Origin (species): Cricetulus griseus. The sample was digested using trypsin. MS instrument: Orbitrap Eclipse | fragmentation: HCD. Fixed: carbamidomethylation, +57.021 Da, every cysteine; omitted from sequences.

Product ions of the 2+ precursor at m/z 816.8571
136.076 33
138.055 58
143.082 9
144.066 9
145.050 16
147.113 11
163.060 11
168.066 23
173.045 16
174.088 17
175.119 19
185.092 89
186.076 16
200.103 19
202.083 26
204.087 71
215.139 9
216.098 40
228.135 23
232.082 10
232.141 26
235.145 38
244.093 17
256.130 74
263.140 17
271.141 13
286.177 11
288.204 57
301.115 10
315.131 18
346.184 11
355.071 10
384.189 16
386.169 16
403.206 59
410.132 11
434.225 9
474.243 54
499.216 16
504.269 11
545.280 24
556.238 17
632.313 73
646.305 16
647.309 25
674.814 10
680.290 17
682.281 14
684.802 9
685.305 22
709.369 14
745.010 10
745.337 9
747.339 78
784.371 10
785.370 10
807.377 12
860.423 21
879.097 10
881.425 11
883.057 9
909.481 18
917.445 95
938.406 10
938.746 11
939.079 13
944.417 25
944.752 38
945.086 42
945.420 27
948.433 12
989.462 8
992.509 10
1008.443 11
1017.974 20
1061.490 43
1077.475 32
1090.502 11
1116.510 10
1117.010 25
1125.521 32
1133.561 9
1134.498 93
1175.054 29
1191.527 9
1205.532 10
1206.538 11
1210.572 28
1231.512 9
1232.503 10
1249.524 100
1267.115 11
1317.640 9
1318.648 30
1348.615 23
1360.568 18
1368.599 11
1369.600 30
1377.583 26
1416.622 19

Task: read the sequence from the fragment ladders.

The neutral mass is 1631.700 Da for the 2+ precursor at m/z 816.8571.

The y ladder begins at 19.018 (water plus a proton) and is read from the C-terminus:
y1 175.119: +156.101 = R
y2 232.141: +57.022 = G
y3 346.184: +114.043 = N
y4 403.206: +57.022 = G
y5 474.243: +71.037 = A
y6 545.280: +71.037 = A
y7 632.313: +87.033 = S
y8 747.339: +115.026 = D
y9 860.423: +113.084 = L/I
y10 917.445: +57.022 = G
y11 1077.475: +160.030 = C(+57.02)
y12 1134.498: +57.023 = G
y13 1249.524: +115.026 = D
y14 1377.583: +128.059 = Q
What is left from the last y ion to MH+: 255.12 = unidentified residues

b series, read from the N-terminus, starting from a proton (1.007):
b2 185.092: +184.085 = tentatively P + S, order unknown
b3 256.130: +71.038 = A
b4 384.189: +128.059 = Q
b5 499.216: +115.027 = D
b6 556.238: +57.022 = G

These steps get as far as [184.085 Da]AQDGCGLDSAAGNGR, leaving the gaps open. I and L are not distinguished.

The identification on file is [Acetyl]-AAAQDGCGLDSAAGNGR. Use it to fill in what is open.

The gap of 184.085 is [Acetyl]-AA, calculated 184.085.
Its calculated mass is 1631.696 Da, and the precursor gives 1631.700.

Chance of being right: 99%
Labelled peaks:
| m/z | ion |
|---|---|
| 143.08 | AA internal |
| 175.12 | y1 |
| 185.09 | b2 |
| 200.10 | AQ internal |
| 216.10 | QD-CO internal |
| 228.14 | a3 |
| 232.14 | y2 |
| 244.09 | QD internal |
| 256.13 | b3 |
| 271.14 | AAQ internal |
| 301.12 | QDG internal |
| 315.13 | AQD internal |
| 346.18 | y3 |
| 384.19 | b4 |
| 386.17 | AAQD internal |
| 403.21 | y4 |
| 474.24 | y5 |
| 499.22 | b5 |
| 545.28 | y6 |
| 556.24 | b6 |
| 632.31 | y7 |
| 680.29 | y14-H2O²⁺ |
| 747.34 | y8 |
| 860.42 | y9 |
| 917.45 | y10 |
| 1077.48 | y11 |
| 1134.50 | y12 |
| 1231.51 | y13-H2O |
| 1232.50 | y13-NH3 |
| 1249.52 | y13 |
| 1360.57 | y14-NH3 |
| 1377.58 | y14 |